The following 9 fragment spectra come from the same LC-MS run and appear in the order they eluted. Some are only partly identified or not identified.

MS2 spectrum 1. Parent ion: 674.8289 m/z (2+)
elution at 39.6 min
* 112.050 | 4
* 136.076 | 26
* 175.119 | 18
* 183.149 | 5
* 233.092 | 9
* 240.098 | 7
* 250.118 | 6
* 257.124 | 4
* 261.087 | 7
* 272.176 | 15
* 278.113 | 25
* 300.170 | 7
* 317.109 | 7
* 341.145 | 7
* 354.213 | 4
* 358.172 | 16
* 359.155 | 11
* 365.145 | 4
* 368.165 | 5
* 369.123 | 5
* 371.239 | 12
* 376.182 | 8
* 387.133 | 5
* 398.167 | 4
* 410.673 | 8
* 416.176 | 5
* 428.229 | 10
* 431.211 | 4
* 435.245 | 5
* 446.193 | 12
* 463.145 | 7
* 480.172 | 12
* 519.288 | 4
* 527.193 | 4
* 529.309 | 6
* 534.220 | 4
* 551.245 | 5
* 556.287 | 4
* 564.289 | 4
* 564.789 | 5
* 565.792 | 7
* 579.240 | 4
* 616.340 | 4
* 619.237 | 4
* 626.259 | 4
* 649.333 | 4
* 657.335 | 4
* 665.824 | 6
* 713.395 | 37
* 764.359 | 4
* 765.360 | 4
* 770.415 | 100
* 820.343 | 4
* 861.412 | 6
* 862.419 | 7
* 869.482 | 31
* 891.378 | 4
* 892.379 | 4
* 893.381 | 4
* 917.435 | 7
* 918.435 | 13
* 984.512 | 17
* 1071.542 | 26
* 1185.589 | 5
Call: YNSGPRGRDGGGR (possible)
Precursor neutral mass: 1347.643 Da
Assignments: 136.076: Imm-Y; 175.119: y1; 250.118: a2; 261.087: b2-NH3; 278.113: b2; 365.145: b3; 665.824: prec-H2O²⁺; 984.512: y10; 1071.542: y11; 1185.589: y12

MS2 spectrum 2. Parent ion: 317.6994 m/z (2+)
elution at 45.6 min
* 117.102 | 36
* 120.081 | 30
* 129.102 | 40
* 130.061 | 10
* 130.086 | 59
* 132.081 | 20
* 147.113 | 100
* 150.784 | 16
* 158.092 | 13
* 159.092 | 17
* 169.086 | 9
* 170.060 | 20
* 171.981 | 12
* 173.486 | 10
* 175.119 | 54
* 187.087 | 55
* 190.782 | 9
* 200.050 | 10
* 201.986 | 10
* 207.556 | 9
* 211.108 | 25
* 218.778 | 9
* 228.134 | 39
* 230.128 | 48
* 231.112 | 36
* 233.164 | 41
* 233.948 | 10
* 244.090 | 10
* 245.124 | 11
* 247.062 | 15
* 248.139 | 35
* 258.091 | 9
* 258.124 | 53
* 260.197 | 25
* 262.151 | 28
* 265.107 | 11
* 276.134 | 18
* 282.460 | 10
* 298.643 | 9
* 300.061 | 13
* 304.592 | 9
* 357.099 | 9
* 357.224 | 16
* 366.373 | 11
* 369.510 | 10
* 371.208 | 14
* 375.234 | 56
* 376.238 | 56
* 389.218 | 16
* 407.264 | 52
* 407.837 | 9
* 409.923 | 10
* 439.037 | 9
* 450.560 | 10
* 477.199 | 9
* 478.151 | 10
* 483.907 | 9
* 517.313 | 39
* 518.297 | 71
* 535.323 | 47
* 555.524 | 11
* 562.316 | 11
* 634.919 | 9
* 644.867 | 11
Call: no confident match
Precursor neutral mass: 633.384 Da

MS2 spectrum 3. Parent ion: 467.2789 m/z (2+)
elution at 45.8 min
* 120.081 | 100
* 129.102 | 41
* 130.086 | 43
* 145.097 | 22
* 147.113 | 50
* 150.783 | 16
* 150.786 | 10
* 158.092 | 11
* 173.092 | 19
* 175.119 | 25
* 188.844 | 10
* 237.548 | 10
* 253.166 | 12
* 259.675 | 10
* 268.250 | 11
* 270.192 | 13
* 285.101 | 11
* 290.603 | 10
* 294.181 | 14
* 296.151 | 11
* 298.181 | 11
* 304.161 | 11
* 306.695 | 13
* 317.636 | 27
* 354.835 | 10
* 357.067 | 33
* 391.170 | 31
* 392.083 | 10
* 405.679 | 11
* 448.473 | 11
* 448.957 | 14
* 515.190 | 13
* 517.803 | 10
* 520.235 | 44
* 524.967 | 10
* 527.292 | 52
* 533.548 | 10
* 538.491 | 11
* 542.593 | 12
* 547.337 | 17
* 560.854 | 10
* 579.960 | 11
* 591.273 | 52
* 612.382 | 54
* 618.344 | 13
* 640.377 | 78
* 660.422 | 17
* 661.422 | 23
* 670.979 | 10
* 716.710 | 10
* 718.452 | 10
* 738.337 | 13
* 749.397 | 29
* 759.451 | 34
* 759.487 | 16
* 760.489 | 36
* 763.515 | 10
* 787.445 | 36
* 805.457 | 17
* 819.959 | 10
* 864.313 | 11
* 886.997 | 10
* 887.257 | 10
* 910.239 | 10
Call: none found
Precursor neutral mass: 932.543 Da

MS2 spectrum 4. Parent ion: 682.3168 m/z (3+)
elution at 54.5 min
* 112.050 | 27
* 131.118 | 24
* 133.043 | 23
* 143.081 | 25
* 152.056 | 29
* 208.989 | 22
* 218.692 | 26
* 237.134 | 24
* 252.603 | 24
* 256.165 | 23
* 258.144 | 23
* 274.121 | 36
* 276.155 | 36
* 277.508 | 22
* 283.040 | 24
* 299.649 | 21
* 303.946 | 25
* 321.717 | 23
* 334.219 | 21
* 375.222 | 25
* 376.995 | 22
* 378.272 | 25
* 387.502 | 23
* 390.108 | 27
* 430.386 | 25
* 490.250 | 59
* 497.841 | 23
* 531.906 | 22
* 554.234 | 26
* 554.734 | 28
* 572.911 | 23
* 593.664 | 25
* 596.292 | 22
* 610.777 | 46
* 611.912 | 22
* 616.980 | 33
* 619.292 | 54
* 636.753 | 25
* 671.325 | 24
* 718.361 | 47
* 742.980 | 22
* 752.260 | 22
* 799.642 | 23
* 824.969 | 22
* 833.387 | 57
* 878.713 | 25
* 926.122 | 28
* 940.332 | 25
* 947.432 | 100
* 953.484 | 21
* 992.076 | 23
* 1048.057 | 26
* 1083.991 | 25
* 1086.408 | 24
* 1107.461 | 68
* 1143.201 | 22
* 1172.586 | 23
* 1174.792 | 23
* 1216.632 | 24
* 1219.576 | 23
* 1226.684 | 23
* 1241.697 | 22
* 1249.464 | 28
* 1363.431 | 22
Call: no reliable match
Precursor neutral mass: 2043.929 Da

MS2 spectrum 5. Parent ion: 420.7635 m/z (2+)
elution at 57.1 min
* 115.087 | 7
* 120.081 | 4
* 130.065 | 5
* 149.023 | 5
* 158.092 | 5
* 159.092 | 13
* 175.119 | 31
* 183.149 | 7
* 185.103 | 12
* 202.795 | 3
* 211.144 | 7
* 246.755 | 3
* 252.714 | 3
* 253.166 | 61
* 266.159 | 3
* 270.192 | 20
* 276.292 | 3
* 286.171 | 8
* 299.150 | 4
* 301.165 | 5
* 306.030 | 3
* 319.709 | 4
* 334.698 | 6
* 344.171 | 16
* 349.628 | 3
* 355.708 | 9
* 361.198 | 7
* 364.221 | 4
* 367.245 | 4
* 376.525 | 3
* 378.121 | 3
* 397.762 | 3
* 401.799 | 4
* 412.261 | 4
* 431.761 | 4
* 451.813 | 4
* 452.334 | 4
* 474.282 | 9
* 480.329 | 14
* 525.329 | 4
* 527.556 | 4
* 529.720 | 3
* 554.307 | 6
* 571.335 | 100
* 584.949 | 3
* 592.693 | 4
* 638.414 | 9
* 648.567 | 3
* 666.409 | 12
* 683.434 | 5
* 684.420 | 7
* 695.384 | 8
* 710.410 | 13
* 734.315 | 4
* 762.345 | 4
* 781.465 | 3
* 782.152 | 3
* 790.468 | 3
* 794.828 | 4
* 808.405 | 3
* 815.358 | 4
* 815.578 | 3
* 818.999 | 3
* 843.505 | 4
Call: none found
Precursor neutral mass: 839.512 Da

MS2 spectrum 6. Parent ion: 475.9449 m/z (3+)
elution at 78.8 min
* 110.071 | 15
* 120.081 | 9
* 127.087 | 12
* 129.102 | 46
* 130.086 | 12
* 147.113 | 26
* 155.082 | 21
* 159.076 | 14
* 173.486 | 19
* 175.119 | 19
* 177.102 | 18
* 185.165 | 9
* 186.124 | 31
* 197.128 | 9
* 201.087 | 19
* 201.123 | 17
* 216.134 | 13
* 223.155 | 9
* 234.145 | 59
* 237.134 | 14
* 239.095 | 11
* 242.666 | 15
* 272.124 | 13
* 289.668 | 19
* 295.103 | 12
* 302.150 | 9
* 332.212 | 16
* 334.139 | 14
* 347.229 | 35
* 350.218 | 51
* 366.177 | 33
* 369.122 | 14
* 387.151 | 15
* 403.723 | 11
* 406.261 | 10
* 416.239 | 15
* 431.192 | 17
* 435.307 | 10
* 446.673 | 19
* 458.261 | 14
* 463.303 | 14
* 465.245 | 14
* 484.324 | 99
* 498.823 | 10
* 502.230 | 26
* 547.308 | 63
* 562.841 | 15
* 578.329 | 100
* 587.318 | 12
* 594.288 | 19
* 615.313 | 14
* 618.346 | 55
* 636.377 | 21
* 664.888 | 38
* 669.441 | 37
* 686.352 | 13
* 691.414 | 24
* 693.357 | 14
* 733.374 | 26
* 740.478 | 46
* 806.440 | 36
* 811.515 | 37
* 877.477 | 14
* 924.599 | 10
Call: no reliable match
Precursor neutral mass: 1424.813 Da

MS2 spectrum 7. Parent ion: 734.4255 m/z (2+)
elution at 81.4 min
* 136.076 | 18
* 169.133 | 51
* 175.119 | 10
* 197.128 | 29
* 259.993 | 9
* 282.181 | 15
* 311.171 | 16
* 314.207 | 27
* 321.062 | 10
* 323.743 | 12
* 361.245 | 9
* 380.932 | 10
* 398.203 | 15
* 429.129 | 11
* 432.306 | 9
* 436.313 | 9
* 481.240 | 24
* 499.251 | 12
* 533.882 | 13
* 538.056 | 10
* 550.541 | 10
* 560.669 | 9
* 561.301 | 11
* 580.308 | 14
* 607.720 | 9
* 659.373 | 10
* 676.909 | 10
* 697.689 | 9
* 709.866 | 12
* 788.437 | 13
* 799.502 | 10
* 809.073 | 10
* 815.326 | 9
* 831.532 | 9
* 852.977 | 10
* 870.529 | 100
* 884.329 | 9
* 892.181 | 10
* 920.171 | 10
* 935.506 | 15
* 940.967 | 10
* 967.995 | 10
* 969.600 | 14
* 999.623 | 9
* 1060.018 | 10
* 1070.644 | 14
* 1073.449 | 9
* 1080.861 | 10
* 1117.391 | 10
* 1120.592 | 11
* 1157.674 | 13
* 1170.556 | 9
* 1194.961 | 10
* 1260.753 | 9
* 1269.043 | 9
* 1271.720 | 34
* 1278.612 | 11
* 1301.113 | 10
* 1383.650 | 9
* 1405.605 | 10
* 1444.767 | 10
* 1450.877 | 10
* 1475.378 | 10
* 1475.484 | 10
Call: unidentified
Precursor neutral mass: 1466.836 Da

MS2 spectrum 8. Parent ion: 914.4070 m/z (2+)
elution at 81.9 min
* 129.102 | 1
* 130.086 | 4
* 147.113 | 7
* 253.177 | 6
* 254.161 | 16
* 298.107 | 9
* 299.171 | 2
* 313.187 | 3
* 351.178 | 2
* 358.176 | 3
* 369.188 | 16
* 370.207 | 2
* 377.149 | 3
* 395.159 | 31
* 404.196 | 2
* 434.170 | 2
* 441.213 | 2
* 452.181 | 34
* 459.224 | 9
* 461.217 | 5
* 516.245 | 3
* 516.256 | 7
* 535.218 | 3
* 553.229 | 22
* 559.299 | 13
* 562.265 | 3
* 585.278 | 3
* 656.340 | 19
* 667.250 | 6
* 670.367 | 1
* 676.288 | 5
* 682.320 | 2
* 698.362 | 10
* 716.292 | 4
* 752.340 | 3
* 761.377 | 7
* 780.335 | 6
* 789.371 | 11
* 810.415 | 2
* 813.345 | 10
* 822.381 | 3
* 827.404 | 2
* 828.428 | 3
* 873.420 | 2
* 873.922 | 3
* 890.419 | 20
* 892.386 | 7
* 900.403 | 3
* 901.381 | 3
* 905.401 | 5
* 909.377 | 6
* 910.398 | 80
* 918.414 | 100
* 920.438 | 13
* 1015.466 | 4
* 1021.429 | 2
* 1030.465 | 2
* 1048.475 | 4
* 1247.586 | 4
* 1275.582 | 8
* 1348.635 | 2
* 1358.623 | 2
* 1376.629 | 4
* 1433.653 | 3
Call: unassigned
Precursor neutral mass: 1826.799 Da

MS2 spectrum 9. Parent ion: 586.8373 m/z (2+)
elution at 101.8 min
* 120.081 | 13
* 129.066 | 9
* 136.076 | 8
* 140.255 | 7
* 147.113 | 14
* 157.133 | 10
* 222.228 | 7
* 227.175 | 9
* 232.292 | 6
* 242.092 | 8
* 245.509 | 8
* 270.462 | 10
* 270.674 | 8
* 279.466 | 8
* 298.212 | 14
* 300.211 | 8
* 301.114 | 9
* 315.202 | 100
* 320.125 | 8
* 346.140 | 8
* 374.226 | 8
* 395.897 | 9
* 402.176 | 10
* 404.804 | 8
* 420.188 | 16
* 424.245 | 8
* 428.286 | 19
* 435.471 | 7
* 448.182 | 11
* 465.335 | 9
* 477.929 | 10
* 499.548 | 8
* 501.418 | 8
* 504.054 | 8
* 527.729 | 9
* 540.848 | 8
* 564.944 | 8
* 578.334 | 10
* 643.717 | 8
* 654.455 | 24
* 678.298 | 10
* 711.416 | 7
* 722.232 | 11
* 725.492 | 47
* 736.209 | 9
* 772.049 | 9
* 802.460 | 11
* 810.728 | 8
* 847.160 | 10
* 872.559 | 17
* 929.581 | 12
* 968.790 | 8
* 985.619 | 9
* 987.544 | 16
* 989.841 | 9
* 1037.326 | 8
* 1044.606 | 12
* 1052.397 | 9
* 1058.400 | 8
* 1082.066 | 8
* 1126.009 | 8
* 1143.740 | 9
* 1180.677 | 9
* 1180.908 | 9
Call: unknown
Precursor neutral mass: 1171.660 Da

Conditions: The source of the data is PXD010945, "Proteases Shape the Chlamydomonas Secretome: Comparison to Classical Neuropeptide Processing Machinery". Sample from Chlamydomonas reinhardtii. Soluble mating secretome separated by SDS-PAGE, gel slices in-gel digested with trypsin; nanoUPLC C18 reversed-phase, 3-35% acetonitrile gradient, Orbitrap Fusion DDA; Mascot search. Conditions of this sample: material: soluble secretome of mating gametes; extract: SDS-PAGE gel slice, tryptic digest. Protein cleavage by trypsin. Recorded on Orbitrap Fusion.